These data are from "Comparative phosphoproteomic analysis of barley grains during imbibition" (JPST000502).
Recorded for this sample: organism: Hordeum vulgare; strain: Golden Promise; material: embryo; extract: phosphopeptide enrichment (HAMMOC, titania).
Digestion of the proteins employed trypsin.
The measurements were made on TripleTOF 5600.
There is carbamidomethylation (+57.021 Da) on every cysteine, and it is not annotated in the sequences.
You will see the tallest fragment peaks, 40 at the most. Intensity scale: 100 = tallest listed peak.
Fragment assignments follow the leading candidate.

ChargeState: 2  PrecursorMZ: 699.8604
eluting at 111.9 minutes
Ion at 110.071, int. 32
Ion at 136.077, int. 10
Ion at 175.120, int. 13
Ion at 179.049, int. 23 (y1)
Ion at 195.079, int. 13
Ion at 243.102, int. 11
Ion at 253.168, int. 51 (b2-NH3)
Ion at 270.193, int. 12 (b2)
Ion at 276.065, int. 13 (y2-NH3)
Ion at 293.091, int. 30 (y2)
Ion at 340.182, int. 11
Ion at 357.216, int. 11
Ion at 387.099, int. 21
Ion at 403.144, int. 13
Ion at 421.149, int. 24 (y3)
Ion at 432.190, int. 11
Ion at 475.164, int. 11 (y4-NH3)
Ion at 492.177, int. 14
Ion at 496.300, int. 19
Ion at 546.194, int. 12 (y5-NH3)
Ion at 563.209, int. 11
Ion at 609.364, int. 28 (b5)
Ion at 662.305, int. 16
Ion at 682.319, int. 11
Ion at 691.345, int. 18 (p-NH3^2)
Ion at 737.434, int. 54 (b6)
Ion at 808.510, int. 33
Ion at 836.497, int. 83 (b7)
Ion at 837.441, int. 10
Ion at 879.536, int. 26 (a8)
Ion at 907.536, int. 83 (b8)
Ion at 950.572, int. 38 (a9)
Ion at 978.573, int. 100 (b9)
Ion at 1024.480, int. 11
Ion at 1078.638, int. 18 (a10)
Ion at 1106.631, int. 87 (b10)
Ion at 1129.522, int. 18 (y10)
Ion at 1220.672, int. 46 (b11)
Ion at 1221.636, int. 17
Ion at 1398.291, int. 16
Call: LRPEIQVAAQNC
Match probability: 99%
PTMs: only the fixed ones
Molecular formula: C58H99N19O19S
Monoisotopic mass: 1397.7085 Da
Backbone bonds with an ion: 8 of 11
Neutral mass: 1397.706 Da
Cleavage: one end was not made by the enzyme
Stretches of unproven order: L1-R2, P3-I5